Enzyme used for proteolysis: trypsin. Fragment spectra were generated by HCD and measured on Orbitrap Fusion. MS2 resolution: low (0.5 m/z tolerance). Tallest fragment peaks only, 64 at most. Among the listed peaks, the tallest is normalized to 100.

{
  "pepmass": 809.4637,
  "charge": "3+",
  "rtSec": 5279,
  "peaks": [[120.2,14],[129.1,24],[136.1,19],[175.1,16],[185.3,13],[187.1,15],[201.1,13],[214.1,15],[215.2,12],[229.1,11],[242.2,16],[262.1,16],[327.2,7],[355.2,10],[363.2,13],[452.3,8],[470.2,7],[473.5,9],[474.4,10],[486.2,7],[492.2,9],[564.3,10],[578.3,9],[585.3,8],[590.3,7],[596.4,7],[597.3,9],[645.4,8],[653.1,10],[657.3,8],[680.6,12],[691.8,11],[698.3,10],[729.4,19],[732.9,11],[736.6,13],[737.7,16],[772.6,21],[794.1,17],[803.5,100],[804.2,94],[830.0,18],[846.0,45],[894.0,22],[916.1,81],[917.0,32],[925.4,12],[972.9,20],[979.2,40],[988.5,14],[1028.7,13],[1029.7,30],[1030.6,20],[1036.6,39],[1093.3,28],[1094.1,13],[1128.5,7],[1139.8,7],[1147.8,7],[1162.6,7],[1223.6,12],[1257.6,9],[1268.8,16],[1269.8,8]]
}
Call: QLIDGIKDLAVQYRDIPLLSR (confidence 99%)
Modifications: none
Calculated mass: 2425.3693 Da
Mass error: -0.0 ppm
Order taken from the database: Q1-L2, G5-I6, L9-A10, V11-D15, P17-L19
Marked peaks: 136.1 (immonium Y), 175.1 (y1+), 214.1 (a2+), 242.2 (b2+), 262.1 (y2+), 327.2 (a3+), 355.2 (b3+), 452.3 (b4-H2O+), 470.2 (b4+), 585.3 (y5+), 596.4 (y15+++), 653.1 (y17+++), 680.6 (y11++), 698.3 (y6+), 729.4 (b13++ or y19+++), 772.6 (y13++), 803.5 (prec-H2O+++), 830.0 (y14++), 894.0 (y15++), 979.2 (y17++), 1036.6 (y18++), 1093.3 (y19++)